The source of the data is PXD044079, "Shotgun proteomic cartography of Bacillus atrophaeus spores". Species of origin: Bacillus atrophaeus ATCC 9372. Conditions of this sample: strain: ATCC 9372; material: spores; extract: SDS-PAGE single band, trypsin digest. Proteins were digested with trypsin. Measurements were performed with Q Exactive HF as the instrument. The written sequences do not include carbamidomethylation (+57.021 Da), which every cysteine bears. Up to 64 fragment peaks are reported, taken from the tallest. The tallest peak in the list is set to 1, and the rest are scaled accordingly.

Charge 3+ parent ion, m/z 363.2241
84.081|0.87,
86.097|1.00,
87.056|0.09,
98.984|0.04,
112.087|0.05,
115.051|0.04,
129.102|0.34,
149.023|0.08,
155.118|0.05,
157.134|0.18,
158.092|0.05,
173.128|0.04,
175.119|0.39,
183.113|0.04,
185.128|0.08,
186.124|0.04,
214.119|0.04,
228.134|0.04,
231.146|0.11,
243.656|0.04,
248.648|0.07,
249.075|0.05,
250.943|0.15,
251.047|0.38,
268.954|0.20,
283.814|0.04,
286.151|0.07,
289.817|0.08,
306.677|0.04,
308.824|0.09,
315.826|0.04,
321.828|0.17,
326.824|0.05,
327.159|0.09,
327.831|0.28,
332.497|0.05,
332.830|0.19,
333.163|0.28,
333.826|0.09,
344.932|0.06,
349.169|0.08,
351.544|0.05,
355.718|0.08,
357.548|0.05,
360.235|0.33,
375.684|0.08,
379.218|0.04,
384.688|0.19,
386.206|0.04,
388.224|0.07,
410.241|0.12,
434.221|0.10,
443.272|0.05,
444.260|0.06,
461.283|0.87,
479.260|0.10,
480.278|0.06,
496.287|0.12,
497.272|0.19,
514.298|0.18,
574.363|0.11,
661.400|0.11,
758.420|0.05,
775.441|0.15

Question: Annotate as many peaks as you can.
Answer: y1 +R at 175.119 | y3 +GK at 360.235 | y4 +T at 461.283 | y4(2+) at 231.146 | y5 +L at 574.363 | y6 +S at 661.400 | y7 +N at 775.441 | y7(2+) at 388.224 | b5 at 514.298 | y1-NH3 at 158.092 | y4-H2O at 443.272 | y4-NH3 at 444.260 | y7-NH3 at 758.420 | y7-H2O(2+) at 379.218 | b2-NH3 at 183.113 | b4-NH3 at 410.241 | b5-H2O at 496.287 | b5-NH3 at 497.272 | b5-H2O(2+) at 248.648 | precursor-NH3(3+) at 357.548 | AL-CO internal at 157.134 | AL internal at 185.128 | GK internal at 186.124 | LN internal at 228.134 | ALNS internal at 386.206 | immonium K-NH3 at 84.081 | immonium L/I at 86.097 | immonium N at 87.056 | immonium R-NH3 at 112.087

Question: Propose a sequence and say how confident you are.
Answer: KALNSLTGKR, probability 99%

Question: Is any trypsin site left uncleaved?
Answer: Yes; the enzyme missed 2, after K1 and K9.

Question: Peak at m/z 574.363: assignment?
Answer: m/z 574.363 represents y5, namely the last 5 residues (LTGKR), charge 1+.

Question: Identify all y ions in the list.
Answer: y1, y3, y4, y5, y6 and y7.